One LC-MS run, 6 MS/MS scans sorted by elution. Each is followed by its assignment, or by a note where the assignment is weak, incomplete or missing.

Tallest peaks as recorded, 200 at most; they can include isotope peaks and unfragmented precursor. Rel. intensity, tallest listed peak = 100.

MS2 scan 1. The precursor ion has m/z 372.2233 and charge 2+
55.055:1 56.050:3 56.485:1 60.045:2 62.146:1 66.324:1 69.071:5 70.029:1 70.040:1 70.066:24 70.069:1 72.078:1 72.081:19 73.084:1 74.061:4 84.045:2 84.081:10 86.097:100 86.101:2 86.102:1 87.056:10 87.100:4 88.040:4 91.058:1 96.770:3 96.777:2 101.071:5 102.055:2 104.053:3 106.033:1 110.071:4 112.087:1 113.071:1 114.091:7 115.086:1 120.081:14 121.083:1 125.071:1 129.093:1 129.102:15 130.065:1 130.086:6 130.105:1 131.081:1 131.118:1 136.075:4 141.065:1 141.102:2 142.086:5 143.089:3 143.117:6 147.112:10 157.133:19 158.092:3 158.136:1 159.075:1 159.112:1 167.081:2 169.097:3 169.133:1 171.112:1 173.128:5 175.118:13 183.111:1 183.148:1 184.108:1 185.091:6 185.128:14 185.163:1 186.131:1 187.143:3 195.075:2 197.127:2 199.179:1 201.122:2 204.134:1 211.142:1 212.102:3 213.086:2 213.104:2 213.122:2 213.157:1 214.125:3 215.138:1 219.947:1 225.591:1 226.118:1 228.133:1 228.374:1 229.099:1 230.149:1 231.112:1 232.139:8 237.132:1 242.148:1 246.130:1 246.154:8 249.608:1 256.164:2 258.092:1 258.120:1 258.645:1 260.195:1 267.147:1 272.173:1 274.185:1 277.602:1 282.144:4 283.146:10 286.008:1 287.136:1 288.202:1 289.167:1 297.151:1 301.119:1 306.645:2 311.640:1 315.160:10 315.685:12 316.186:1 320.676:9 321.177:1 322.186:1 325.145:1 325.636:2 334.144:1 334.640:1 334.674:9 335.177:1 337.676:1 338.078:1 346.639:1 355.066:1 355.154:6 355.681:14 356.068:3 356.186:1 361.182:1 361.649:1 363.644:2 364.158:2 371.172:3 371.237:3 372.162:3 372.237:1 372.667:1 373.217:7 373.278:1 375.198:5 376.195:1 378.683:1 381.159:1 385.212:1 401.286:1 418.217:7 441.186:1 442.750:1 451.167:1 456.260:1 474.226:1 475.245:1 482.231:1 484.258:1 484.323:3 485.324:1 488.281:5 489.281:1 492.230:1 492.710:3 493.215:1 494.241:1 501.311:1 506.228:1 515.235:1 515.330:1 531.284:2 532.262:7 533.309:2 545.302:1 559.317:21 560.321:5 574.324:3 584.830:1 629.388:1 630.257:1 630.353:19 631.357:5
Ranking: unidentified

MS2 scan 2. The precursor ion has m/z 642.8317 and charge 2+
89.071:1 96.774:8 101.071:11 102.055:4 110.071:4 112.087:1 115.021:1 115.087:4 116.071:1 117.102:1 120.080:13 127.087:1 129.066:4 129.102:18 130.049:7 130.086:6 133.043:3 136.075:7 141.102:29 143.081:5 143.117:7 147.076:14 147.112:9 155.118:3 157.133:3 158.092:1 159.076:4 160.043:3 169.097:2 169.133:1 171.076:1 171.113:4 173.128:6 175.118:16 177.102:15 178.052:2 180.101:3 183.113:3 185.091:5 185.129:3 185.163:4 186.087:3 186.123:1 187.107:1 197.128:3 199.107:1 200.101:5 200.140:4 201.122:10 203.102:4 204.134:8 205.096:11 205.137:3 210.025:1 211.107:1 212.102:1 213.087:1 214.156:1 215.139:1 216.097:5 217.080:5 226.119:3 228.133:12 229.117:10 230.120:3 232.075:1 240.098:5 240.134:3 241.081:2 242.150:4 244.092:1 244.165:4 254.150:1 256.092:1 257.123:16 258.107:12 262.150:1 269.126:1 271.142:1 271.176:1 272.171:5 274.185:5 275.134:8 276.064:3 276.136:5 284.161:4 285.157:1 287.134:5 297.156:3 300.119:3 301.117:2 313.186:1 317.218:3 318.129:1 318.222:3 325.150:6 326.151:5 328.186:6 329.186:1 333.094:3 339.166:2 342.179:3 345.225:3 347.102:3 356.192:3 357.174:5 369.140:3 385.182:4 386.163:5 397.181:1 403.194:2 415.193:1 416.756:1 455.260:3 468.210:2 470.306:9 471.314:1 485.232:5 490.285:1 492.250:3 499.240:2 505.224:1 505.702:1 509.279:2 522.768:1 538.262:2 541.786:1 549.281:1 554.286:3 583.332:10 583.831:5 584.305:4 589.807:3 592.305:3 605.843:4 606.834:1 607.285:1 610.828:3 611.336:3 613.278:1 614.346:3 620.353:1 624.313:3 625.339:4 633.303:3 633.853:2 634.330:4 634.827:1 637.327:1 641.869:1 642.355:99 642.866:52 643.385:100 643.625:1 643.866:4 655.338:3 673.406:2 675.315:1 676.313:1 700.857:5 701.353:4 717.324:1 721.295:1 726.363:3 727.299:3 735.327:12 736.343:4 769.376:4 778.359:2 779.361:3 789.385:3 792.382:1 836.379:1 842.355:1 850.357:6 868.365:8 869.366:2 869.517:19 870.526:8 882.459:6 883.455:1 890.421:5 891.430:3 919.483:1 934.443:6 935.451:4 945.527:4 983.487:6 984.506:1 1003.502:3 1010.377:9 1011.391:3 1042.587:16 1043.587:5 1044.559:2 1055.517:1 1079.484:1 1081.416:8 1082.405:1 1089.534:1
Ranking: no reliable match

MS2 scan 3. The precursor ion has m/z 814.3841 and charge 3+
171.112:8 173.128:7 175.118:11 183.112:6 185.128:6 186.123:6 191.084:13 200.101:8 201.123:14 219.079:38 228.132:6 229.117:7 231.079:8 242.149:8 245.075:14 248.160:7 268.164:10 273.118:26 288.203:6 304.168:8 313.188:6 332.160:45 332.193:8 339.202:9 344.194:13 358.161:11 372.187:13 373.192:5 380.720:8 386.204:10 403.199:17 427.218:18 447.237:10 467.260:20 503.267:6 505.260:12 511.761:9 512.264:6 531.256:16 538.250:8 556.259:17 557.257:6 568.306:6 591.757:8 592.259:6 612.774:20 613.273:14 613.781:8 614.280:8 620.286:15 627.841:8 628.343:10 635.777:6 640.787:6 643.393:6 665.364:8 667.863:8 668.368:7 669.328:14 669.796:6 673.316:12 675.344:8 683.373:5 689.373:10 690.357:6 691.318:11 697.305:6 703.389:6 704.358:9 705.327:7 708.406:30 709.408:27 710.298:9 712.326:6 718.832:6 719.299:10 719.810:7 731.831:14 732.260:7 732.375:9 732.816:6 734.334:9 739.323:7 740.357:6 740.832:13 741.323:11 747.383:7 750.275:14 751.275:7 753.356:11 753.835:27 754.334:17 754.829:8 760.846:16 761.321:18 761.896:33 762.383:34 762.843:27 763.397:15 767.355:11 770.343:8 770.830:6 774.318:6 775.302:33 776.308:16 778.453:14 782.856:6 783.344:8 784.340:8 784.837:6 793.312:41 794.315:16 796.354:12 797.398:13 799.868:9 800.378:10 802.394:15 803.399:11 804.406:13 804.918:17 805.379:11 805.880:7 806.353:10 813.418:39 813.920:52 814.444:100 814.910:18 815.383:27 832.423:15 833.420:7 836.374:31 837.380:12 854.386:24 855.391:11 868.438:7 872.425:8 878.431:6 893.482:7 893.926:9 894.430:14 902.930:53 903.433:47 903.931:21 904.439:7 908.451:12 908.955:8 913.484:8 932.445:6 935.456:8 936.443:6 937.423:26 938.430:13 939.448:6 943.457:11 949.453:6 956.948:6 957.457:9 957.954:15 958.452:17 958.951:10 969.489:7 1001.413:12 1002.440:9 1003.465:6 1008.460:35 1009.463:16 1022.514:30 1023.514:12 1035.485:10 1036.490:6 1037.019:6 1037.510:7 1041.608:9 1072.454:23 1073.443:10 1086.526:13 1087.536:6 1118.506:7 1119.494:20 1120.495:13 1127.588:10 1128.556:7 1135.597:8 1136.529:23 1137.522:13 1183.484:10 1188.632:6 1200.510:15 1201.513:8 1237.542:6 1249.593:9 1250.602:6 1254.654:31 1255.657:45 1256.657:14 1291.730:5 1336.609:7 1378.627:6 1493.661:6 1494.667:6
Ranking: unassigned

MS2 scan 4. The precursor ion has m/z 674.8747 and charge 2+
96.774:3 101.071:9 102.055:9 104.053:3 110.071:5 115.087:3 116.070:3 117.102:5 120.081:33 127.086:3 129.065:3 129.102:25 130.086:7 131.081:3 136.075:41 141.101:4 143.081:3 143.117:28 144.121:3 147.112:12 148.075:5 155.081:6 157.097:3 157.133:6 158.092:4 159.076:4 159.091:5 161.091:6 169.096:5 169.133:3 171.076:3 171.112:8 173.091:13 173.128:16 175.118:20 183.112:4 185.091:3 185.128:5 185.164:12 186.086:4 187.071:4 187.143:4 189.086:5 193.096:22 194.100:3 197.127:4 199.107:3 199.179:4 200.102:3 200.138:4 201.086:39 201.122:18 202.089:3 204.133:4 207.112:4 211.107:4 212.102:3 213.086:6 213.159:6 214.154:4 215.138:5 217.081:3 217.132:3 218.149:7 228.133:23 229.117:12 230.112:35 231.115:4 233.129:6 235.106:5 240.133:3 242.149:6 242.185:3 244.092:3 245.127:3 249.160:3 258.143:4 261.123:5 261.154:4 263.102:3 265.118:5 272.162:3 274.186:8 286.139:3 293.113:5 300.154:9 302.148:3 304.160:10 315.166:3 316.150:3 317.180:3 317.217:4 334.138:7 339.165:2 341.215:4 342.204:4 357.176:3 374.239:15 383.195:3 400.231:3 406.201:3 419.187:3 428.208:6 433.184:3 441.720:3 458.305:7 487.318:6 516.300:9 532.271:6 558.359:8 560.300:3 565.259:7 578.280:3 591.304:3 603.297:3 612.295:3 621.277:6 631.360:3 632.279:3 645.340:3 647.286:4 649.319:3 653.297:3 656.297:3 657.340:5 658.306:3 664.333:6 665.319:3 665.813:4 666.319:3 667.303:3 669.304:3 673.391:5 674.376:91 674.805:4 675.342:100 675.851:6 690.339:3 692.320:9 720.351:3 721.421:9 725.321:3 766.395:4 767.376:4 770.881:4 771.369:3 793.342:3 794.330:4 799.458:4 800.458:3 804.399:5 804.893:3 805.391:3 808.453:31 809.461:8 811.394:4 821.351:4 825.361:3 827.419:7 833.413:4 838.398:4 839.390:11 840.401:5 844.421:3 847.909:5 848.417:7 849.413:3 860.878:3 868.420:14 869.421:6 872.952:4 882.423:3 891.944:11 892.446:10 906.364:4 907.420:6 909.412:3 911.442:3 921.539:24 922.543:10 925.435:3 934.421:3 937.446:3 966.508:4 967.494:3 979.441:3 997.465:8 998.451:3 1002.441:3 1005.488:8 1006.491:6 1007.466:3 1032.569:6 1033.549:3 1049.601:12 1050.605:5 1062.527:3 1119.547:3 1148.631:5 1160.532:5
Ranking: no reliable match

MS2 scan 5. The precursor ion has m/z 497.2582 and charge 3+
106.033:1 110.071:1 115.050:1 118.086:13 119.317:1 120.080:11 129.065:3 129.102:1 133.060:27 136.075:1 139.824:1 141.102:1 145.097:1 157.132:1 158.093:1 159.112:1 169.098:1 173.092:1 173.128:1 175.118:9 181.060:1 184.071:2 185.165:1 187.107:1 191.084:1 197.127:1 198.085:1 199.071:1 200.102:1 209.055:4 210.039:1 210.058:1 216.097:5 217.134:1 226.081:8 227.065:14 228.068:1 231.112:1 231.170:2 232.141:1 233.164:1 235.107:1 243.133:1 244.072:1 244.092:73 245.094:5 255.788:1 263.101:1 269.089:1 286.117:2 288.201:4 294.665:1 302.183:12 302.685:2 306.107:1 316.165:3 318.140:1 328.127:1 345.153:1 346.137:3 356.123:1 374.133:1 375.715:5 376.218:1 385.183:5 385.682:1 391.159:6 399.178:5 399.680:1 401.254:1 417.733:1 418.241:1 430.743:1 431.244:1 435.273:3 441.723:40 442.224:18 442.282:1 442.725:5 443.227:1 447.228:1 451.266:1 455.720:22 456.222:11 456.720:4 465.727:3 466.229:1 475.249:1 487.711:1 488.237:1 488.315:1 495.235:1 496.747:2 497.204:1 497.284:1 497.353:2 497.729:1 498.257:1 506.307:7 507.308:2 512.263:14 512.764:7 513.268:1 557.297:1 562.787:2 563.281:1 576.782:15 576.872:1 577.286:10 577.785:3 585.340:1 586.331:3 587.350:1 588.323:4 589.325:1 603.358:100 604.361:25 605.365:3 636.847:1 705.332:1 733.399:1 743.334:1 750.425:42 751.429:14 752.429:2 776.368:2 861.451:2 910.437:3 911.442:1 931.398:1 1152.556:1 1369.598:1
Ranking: unknown

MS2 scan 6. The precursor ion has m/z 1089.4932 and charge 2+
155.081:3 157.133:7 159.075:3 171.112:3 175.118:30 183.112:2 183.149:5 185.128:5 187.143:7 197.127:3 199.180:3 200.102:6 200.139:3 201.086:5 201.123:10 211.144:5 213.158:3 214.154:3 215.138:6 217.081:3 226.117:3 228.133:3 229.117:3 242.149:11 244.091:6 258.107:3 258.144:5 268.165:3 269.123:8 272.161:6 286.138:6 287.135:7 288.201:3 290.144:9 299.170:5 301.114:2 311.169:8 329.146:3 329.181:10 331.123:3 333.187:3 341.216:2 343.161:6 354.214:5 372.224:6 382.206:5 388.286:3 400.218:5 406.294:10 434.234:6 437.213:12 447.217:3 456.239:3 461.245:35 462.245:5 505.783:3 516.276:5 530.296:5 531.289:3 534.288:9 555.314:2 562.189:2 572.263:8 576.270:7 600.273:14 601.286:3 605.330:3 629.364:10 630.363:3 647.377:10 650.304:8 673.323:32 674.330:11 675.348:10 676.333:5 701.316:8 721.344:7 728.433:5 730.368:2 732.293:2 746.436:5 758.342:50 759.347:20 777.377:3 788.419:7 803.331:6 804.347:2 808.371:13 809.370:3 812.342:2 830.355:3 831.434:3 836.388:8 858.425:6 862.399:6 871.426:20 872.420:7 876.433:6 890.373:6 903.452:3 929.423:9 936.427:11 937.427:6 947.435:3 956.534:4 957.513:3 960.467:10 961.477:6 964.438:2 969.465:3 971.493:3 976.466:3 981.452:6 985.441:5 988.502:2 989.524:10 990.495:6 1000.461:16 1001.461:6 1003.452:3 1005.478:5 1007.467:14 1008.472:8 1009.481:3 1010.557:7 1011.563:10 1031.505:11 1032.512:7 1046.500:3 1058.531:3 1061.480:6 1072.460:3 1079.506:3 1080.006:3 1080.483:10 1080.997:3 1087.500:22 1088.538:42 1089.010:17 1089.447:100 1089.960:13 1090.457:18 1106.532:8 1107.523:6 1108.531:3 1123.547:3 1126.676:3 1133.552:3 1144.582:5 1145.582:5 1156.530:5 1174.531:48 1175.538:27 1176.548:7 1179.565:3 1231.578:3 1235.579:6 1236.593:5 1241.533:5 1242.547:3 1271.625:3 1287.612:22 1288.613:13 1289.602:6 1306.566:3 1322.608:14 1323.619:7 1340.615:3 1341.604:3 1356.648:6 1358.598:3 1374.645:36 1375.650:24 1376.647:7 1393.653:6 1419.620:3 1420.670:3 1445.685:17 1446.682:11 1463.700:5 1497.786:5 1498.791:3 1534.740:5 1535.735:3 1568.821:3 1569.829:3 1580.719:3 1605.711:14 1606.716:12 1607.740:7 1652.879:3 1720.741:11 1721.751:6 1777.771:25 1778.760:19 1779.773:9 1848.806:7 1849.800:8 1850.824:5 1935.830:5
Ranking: unidentified
A peptide near this m/z would explain some peaks: AGISAGDC[+57.0215]ASLSSEIGTYFDR, 2+, precursor 1089.00. Ions: y1 175.118, b3 242.149, y2 290.144, b4 329.181, b5 400.218, y3 437.213, b8 732.293, y6 758.342, b9 803.331, y7 871.426, b10 890.373, b11 1003.452, y9 1087.500, y10 1174.531, b14 1306.566, y12 1374.645, y13 1445.685, y14 1605.711, y15 1720.741, y16 1777.771, y17 1848.806, y18 1935.830

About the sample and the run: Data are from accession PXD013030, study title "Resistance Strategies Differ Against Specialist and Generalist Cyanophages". Protein digestion was performed with trypsin. These are HCD spectra acquired on Q Exactive.